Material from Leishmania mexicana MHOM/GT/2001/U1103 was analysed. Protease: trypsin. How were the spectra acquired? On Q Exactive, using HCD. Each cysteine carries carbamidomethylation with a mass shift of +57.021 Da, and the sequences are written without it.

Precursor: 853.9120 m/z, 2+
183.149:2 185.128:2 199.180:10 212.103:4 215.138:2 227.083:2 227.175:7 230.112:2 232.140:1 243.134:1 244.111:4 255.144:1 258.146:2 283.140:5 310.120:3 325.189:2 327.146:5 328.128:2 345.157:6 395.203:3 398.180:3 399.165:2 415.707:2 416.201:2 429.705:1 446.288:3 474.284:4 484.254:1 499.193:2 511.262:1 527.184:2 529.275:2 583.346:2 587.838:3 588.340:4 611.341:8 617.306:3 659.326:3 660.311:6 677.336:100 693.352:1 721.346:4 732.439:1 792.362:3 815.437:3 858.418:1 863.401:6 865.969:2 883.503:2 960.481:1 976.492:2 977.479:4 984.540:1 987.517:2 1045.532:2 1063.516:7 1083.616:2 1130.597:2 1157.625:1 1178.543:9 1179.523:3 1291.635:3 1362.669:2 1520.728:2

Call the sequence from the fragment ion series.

The precursor is at m/z 853.9120, its charge is 2+, and its neutral mass is 1705.809 Da.

y ions read from the C-terminal end; the starting point is water plus a proton (19.018):
y2 232.140: +213.122 = a gap that fits G + R, or N + V (order open)
y3 395.203: +163.063 = Y
y(n) 677.336: +282.133 = a stretch that the mass alone does not identify
y(n) 792.362: +115.026 = D
y(n) 863.401: +71.039 = A
y(n) 976.492: +113.091 = L/I
y(n) 1063.516: +87.024 = S
y(n) 1178.543: +115.027 = D
y(n) 1291.635: +113.092 = L/I
y(n) 1362.669: +71.034 = A
y(n) 1520.728: +158.059 = a gap that fits A + S, or G + T (order open)
Beyond the last y ion, up to the whole peptide (MH+): 186.09 = W

b-ion series, N-terminus onward, starting at 1.007 (a proton):
b2 244.111: +243.104 = a gap that fits D + K, or D + Q, or E + N, or G + W (order open)
b3 345.157: +101.046 = T
b4 416.201: +71.044 = A
b5 529.275: +113.074 = L/I

Between the cleavages of b 244.111 and y 1520.728, by the precursor mass: 57.01 = G

Together the steps give WGTALDSLAD<282.133>Y<213.122>, with each open stretch written as its mass. Read L as L or I.

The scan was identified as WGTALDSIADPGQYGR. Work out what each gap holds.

282.133 = PGQ (calculated 282.133)
213.122 = GR (calculated 213.123)
Total: 1705.806 Da calculated, 1705.809 Da from the precursor.

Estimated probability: 99%
Ion assignments:
185.128	int. AL
212.103	int. GTA-18
230.112	int. GTA
232.140	y2
244.111	b2
283.140	int. PGQ
327.146	b3-18
345.157	b3
395.203	y3
398.180	b4-18
416.201	b4
511.262	b5-18
529.275	b5
660.311	y6-17
677.336	y6
792.362	y7
863.401	y8
976.492	y9
1063.516	y10
1178.543	y11
1291.635	y12
1362.669	y13
1520.728	y15